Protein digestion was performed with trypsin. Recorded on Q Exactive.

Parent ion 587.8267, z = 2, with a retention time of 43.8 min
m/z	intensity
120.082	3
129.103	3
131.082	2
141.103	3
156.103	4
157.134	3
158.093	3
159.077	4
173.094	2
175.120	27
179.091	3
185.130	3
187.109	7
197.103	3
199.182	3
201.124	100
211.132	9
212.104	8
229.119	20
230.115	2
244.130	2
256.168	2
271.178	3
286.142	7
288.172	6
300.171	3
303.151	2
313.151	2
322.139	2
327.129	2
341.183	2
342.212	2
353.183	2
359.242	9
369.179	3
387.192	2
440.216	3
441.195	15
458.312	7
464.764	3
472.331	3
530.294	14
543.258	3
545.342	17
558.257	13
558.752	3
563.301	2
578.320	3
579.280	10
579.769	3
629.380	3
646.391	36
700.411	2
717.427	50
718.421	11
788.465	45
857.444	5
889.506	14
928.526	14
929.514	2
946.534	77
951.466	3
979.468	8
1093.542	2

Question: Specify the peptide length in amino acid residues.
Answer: The peptide is 12 residues long.

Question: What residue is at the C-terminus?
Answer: The residue is arginine (R).

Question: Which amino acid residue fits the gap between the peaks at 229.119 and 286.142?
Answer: The step is 57.023; glycine (G) has residue mass 57.021 and matches it.

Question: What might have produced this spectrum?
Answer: DIGTAATSVALR, probability 99%

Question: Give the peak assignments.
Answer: GT-CO internal (131.082), AL-CO internal (157.134), y(1)-NH3 (158.093), GT internal (159.077), TA internal (173.094), y(1) (175.120), AL internal (185.130), SV internal (187.109), a(2) (201.124), GTA-H2O internal (212.104), b(2) (229.119), GTA internal (230.115), TAA internal (244.130), y(2)-NH3 (271.178), b(3) (286.142), y(3)-NH3 (342.212), y(3) (359.242), b(4)-H2O (369.179), b(4) (387.192), b(5)-H2O (440.216), y(4) (458.312), y(10)-H2O^2 (464.764), y(5) (545.342), y(6) (646.391), y(7) (717.427), y(8) (788.465), y(9) (889.506), y(10)-H2O (928.526), y(10)-NH3 (929.514), y(10) (946.534)

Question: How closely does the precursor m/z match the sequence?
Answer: The error is +3.0 ppm, given a calculated m/z of 587.8250.

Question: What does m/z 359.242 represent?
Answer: The ion observed at m/z 359.242 is y(3). It represents the last 3 residues (ALR), charge 1+.